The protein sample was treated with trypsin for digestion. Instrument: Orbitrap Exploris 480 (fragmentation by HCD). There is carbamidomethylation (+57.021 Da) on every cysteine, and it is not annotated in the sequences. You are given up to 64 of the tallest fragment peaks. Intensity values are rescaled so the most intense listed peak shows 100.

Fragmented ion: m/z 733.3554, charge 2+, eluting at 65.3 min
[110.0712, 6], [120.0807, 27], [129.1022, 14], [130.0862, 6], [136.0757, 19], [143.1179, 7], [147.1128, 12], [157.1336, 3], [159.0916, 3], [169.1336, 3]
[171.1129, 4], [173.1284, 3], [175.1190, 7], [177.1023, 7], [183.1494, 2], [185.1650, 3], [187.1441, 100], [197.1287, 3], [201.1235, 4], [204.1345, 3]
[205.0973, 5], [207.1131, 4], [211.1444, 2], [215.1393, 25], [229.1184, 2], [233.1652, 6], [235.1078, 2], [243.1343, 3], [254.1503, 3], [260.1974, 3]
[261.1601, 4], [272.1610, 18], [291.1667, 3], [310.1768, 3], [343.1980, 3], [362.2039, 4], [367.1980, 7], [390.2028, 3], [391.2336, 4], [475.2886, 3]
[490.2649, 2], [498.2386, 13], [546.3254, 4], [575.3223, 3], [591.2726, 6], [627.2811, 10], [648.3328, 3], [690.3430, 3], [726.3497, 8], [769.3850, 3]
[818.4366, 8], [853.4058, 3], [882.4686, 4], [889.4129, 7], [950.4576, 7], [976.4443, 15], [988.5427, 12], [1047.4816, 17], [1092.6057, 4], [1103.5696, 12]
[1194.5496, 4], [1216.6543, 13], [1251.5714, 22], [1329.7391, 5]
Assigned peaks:
187.1441 → a2+
120.0807 → imm(F)
215.1393 → b2+
1251.5714 → y11+
136.0757 → imm(Y)
272.1610 → b3+
1047.4816 → y9+
976.4443 → y8+
129.1022 → y1-H2O+
498.2386 → y4+
147.1128 → y1+
627.2811 → y5+
726.3497 → y6+
950.4576 → b9-H2O+
367.1980 → y3+
177.1023 → int(GF-CO)
143.1179 → int(LG-CO)
889.4129 → y7+
130.0862 → y1-NH3+
205.0973 → int(GF)
201.1235 → int(VE-CO)
1194.5496 → y10+
171.1129 → int(LG)
254.1503 → b3-H2O+
197.1287 → b2-H2O+
310.1768 → y2+
229.1184 → int(VE)
490.2649 → b5+
Peptide: TLGFASYVEMGYK
P(correct): 99%
Mods: none; Chemical formula: C68H100N14O20S; Theoretical neutral mass: 1464.6959 Da; Precursor error: +0.2 ppm; Matched intensity: 70%; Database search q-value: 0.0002; Measured neutral mass: 1464.696 Da